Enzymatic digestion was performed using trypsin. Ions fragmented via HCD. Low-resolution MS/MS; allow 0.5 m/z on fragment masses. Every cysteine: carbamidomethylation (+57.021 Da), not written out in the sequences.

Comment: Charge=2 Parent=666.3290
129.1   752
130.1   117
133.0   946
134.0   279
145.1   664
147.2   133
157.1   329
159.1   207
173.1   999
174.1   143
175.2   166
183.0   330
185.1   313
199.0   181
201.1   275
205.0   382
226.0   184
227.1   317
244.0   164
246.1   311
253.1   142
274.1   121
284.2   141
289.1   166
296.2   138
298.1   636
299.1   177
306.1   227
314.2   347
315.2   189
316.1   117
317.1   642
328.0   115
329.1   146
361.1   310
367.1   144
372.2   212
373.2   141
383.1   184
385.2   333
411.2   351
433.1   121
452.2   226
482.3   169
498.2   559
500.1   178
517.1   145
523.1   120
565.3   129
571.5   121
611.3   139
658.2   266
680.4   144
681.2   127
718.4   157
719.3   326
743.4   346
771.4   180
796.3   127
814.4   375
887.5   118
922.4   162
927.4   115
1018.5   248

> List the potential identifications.
GVCISPEAIVTAD
How sure: 99%

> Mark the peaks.
129.1 -> a2, 134.0 -> y1, 157.1 -> b2, 205.0 -> y2, 289.1 -> a3, 306.1 -> y3, 317.1 -> b3, 517.1 -> b5, 718.4 -> y7, 743.4 -> b7, 796.3 -> b8-18, 814.4 -> b8, 927.4 -> b9